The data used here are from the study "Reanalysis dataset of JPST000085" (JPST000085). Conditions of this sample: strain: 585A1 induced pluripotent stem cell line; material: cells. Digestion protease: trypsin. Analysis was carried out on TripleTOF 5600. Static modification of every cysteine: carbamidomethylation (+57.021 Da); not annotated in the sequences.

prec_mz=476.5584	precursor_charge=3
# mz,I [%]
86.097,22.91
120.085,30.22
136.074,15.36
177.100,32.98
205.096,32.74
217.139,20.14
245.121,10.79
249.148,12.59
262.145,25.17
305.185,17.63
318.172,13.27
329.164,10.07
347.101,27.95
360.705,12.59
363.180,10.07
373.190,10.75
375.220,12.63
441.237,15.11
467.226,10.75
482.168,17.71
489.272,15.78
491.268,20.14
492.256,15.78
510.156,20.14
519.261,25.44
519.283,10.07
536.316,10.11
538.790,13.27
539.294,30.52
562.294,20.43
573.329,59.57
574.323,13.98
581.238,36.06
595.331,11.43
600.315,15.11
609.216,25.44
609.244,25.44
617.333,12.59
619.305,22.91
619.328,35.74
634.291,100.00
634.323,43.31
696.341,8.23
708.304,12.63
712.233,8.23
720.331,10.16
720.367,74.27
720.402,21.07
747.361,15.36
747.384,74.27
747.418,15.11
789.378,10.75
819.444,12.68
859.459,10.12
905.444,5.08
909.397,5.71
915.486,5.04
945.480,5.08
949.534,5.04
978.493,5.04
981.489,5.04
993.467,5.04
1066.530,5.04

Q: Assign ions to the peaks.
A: 305.185: y3+ | 491.268: y4+ | 562.294: y5+ | 619.328: y6+ | 720.367: y7+ | 819.444: y8+ | 634.323: y12++ | 347.101: b3+ | 510.156: b4+ | 609.244: b5+ | 708.304: b6+ | 581.238: a5+ | 136.074: imm(Y)

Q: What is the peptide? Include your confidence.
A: CADYVVTGAWSAK
Probability correct: 99%

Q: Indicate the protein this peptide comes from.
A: Phosphoserine aminotransferase (PSAT1, Q9Y617), residues 98 to 110.

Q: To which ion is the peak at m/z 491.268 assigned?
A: At m/z 491.268 the ion is y4+, which denotes the last 4 residues (WSAK), charge 1+.

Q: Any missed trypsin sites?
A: No missed sites.